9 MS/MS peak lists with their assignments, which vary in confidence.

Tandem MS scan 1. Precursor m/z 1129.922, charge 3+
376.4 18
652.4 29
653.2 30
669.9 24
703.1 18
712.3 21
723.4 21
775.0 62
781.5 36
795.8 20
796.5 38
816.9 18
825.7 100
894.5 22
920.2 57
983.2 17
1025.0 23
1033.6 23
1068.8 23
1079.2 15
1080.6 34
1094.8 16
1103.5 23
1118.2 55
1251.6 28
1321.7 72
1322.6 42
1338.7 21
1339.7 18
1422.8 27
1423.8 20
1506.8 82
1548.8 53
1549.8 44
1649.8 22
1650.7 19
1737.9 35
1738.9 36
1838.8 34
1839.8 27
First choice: [TMT6plex]-AYATSPTSITVTWETPLSGNGEIQNYK[TMT6plex] via the M+1 peak
How sure: strong, 90%
Explained intensity: 70%
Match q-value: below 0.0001
Protein's organism: Mus musculus
Measured neutral mass: 3386.744 Da (M+1 peak)
Order not shown by the fragments: A1-S5, P6-V11, W13-E14, P16-L17, G19-N20, G21-E22, N25-Y26
Ions assigned: 376.4 y1 | 653.2 y3 | 669.9 y10^2+ | 723.4 b5 | 775.0 y12^2+ | 781.5 y4 | 795.8 b13-H2O^2+ | 825.7 y13^2+ | 894.5 y5 | 920.2 b15^2+ | 983.2 y15^2+ | 1033.6 y16^2+ | 1068.8 b18^2+ | 1080.6 y7 | 1251.6 y9 | 1321.7 b11 | 1322.6 b11 isotope | 1338.7 y10 | 1339.7 y10 isotope | 1422.8 b12 | 1423.8 b12 isotope | 1548.8 y12 | 1549.8 y12 isotope | 1649.8 y13 | 1650.7 y13 isotope | 1737.9 b14 | 1738.9 b14 isotope

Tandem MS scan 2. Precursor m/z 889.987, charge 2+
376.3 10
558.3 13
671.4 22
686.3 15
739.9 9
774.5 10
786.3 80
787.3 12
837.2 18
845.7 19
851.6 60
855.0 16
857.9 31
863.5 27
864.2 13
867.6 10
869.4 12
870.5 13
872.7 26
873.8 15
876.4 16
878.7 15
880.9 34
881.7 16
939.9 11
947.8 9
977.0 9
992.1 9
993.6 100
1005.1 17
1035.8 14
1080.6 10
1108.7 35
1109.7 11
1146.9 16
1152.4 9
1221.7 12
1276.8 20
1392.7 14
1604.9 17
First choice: [TMT6plex]-NTLLN[Deamidated]GAAIFFPDR
How sure: moderate, 70%
Measured neutral mass: 1777.959 Da
Ions assigned: 558.3 b3 | 671.4 b4 | 786.3 b5 | 787.3 b5 isotope | 880.9 prec-H2O^2+ | 993.6 y9 | 1080.6 b9-H2O | 1108.7 y10 | 1109.7 y10 isotope | 1221.7 y11 | 1392.7 b11 | 1604.9 b13

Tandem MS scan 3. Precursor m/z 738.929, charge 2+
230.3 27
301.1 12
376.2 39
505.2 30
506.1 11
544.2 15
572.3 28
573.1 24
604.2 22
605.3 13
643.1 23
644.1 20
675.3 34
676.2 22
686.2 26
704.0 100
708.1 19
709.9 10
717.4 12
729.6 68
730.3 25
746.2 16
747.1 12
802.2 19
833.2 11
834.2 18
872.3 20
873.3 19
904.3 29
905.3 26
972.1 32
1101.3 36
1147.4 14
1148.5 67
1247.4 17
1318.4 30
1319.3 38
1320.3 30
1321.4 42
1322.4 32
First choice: [TMT6plex]-VGGEASAAVEK[TMT6plex] via the M+1 peak
How sure: very strong, 99%
Explained intensity: 37%
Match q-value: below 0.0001
Protein's organism: Mus musculus
Measured neutral mass: 1475.843 Da (M+1 peak)
Order not shown by the fragments: G2-E4
Ions assigned: 301.1 a1 | 376.2 y1 | 505.2 y2 | 506.1 y2 isotope | 544.2 a4 | 572.3 b4 | 604.2 y3 | 643.1 b5 | 675.3 y4 | 729.6 prec-H2O^2+ | 730.3 b6 | 746.2 y5 | 833.2 y6 | 872.3 b8 | 904.3 y7 | 1147.4 y10

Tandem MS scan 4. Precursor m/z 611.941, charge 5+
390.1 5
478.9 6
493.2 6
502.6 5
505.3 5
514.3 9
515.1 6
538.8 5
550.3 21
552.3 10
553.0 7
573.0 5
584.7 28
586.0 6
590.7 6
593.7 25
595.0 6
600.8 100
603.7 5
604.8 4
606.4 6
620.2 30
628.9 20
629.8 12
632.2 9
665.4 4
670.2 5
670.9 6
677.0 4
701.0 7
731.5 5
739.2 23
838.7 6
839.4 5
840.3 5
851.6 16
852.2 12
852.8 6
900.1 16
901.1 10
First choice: [TMT6plex]-RGAESILAASAPPQHQERPGAVAIGSVR via the M+1 peak
How sure: strong, 90%
Explained intensity: 46%
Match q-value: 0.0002
Protein's organism: Mus musculus
Measured neutral mass: 3054.669 Da (M+1 peak)
Order not shown by the fragments: R1-A9, P13-Q14, H15-R28
Ions assigned: 550.3 b9^2+ | 593.7 b10^2+ | 600.8 y17^3+ | 628.9 b11^2+ | 739.2 y14^2+ | 851.6 y16^2+ | 900.1 y17^2+

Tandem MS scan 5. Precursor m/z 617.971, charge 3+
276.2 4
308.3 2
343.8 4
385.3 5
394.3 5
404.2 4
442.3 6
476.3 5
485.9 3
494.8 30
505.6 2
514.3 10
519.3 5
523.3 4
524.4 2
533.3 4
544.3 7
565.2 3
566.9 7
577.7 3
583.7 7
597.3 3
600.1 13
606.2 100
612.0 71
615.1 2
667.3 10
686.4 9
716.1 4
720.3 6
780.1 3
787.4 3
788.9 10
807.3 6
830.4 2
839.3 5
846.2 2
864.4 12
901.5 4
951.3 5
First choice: [TMT6plex]-SNIAATNSGSNSN[Deamidated]GATR
How sure: very strong, 98%
Explained intensity: 82%
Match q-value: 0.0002
Protein's organism: Mus musculus
Measured neutral mass: 1850.891 Da
Order not shown by the fragments: S1-I3, N13-A15, T16-R17
Ions assigned: 276.2 y2 | 476.3 y10^2+ | 494.8 b8^2+ | 514.3 b9-H2O^2+ | 519.3 y5 | 523.3 b9^2+ | 533.3 y11^2+ | 544.3 b3 | 566.9 b10^2+ | 583.7 y12^2+ | 597.3 b4-H2O | 606.2 y6 | 612.0 prec-H2O^3+ | 667.3 b12^2+ | 686.4 b5 | 720.3 y7 | 787.4 b6 | 788.9 b15^2+ | 807.3 y8 | 864.4 y9 | 901.5 b7 | 951.3 y10

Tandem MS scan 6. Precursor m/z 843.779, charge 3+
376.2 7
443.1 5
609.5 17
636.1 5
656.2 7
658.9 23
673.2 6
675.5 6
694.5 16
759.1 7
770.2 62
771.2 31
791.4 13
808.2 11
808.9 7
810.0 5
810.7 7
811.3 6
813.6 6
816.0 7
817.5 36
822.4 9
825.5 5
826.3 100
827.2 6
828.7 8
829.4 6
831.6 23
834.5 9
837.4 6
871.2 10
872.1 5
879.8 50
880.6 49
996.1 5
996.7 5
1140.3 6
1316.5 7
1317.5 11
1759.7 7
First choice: [TMT6plex]-LSEEPTFLAVAENQPPGTSVGR via the M+1 peak
How sure: strong, 90%
Explained intensity: 41%
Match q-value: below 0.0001
Protein's organism: Mus musculus
Measured neutral mass: 2528.315 Da (M+1 peak)
Order not shown by the fragments: L1-T6, F7-A9, P15-R22
Ions assigned: 609.5 b9^2+ | 658.9 b10^2+ | 694.5 b11^2+ | 759.1 b12^2+ | 770.2 y8 | 771.2 y8 isotope | 816.0 b13^2+ | 822.4 y16^2+ | 837.4 prec-H2O^3+ | 871.2 b14-H2O^2+ | 879.8 b14^2+ | 996.7 b17-H2O^2+ | 1140.3 b20-H2O^2+

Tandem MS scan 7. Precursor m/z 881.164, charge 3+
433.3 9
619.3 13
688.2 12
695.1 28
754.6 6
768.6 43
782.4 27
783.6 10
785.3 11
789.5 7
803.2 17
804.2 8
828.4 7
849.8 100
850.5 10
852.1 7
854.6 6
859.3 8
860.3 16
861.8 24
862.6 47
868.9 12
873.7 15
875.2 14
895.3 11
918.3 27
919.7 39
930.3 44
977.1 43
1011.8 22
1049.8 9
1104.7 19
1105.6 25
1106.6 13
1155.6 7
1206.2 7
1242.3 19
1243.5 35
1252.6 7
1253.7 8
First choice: [TMT6plex]-TIEDDDLK[TMT6plex]FPLIYGEGK[TMT6plex] via the M+1 peak
How sure: very strong, 99%
Explained intensity: 59%
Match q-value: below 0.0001
Protein's organism: Mus musculus
Measured neutral mass: 2640.470 Da (M+1 peak)
Order not shown by the fragments: I2-D4, L7-K8, P10-L11, G14-E15, G16-K17
Ions assigned: 433.3 y2 | 619.3 y4 | 688.2 b4 | 695.1 b8^2+ | 768.6 b9^2+ | 782.4 y5 | 785.3 b5-H2O | 803.2 b5 | 804.2 b5 isotope | 861.8 y11^2+ | 873.7 b11^2+ | 895.3 y6 | 918.3 b6 | 919.7 y12^2+ | 930.3 b12^2+ | 977.1 y13^2+ | 1011.8 b13^2+ | 1104.7 b15^2+ | 1105.6 y8 | 1106.6 y8 isotope | 1155.6 y16^2+ | 1252.6 y9

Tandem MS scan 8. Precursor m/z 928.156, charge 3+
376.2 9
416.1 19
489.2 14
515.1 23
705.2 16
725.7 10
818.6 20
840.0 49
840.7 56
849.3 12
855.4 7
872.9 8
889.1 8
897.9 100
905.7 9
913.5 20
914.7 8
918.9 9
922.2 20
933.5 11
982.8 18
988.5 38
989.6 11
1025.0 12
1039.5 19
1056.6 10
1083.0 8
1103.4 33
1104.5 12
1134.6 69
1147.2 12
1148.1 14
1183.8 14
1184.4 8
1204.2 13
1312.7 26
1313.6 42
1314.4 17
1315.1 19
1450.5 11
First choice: [TMT6plex]-GEVPC[Carbamidomethyl]TVTTASPLDDAVLSELK[TMT6plex] with a sodium ion in place of a proton (+21.982 Da); the site is not settled
How sure: strong, 90%
Protein's organism: Mus musculus
Measured neutral mass: 2781.446 Da
Ions assigned: 376.2 y1 | 416.1 b2 | 489.2 y2 | 515.1 b3 | 705.2 y4 | 725.7 y11^2+ | 840.7 b14^2+ | 889.1 b15-H2O^2+ | 897.9 b15^2+ | 905.7 y15^2+ | 922.2 prec-H2O^3+ | 933.5 b16^2+ | 982.8 b17^2+ | 988.5 y7 | 989.6 y7 isotope | 1039.5 b18^2+ | 1083.0 b19^2+ | 1103.4 y8 | 1104.5 y8 isotope | 1134.6 y19^2+ | 1183.8 y20^2+ | 1204.2 b21^2+

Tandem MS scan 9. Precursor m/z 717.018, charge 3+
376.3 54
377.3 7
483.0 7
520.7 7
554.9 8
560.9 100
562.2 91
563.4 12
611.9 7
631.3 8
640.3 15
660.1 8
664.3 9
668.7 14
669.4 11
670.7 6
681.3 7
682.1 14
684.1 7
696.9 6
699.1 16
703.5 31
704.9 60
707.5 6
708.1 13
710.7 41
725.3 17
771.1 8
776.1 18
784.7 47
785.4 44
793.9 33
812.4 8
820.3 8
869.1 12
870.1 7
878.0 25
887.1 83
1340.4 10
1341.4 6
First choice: [TMT6plex]-NSGSGSTGSGSGGGGSYWK[TMT6plex] via the M+1 peak
How sure: strong, 90%
Explained intensity: 62%
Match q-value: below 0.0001
Protein's organism: Mus musculus
Measured neutral mass: 2148.032 Da (M+1 peak)
Order not shown by the fragments: N1-T7, G8-S11
Ions assigned: 376.3 y1 | 377.3 y1 isotope | 520.7 y8^2+ | 554.9 b11^2+ | 562.2 y2 | 563.4 y2 isotope | 611.9 b13^2+ | 631.3 b14-H2O^2+ | 640.3 b14^2+ | 668.7 b15^2+ | 703.5 b16-H2O^2+ | 708.1 y3-NH3 | 710.7 prec-H2O^3+ | 725.3 y3 | 784.7 b17-H2O^2+ | 793.9 b17^2+ | 812.4 y4 | 820.3 b7 | 869.1 y5 | 870.1 y5 isotope | 878.0 b18-H2O^2+ | 887.1 b18^2+

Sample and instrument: Sample from Mus musculus. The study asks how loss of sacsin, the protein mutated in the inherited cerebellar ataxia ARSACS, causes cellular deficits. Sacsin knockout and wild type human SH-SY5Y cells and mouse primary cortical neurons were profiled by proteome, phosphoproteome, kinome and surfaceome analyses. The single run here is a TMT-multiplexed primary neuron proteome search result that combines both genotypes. Protease for the digest: trypsin. Acquired with CID fragmentation. Fragment m/z values are accurate only to about 0.5.